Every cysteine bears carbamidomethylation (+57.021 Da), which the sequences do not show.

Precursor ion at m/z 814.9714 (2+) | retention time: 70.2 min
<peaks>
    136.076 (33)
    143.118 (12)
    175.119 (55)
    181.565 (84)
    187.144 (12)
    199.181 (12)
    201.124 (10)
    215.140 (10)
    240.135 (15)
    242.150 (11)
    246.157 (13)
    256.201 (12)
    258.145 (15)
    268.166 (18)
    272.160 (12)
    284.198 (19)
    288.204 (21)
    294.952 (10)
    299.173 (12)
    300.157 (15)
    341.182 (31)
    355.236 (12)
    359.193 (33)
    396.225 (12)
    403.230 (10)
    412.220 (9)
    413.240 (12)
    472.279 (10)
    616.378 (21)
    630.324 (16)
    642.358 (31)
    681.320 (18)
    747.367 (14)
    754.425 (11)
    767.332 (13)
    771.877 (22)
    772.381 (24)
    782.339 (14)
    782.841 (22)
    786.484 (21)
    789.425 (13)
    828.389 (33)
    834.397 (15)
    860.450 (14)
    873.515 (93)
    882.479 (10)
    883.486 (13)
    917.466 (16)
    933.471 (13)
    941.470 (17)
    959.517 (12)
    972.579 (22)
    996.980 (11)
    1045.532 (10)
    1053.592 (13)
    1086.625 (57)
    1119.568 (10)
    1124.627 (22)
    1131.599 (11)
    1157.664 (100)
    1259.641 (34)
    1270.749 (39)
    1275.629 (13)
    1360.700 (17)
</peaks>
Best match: TSK(ac)LANVSAVTNIIR, 99%
Mods: acetylation on K3 | Theoretical neutral mass: 1627.9257 Da | Precursor error: +1.6 ppm | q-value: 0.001 | Source protein: Endoplasmic reticulum transmembrane helix translocase (SPF1, P39986) | Location: 965-979 | Residues the ladder does not order: T1-K3, A9-V10, T11-I13
Peaks accounted for: immonium K(ac) = 143.118 | y1 = 175.119 | int(VSA-H2O) = 240.135 | int(VSA) = 258.145 | int(AVT) = 272.160 | y2 = 288.204 | int(LAN) = 299.173 | b3-H2O = 341.182 | int(K(ac)LA) = 355.236 | b3 = 359.193 | b4 = 472.279 | y5 = 616.378 | y7 = 786.484 | y8 = 873.515 | y9 = 972.579 | y10 = 1086.625 | y11 = 1157.664 | y12 = 1270.749

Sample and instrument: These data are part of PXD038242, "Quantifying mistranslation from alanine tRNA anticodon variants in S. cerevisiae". Sample source (organism): Saccharomyces cerevisiae. The sample: material: cells; medium: medium lacking leucine and uracil. Protease for the digest: trypsin. Acquisition details: instrument Orbitrap Eclipse, fragmentation HCD.